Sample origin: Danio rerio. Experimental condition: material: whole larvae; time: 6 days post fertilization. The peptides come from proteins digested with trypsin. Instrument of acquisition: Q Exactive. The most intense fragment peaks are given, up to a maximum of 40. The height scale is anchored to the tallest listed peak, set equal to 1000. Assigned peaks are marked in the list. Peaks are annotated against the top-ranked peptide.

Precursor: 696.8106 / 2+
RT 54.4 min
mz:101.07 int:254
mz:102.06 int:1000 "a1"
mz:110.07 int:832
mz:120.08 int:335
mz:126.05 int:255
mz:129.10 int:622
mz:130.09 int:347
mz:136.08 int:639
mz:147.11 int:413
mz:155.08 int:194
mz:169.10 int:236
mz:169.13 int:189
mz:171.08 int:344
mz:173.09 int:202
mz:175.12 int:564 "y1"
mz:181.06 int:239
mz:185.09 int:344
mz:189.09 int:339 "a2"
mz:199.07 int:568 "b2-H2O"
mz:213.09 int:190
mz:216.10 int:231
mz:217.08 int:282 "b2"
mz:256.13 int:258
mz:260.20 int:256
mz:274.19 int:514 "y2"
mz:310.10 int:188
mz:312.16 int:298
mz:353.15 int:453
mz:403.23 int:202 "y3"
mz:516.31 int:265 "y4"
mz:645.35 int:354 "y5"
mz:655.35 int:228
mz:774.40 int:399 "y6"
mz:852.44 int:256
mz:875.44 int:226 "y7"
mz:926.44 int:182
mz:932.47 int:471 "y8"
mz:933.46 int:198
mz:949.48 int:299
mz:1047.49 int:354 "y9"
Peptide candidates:
1. ESEDGTEELEVR, probability 99%
Calculated monoisotopic mass: 1391.6052 Da; Precursor mass error: +1.0 ppm; Bonds covered: 10 of 11; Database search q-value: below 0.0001; Measured neutral mass: 1391.607 Da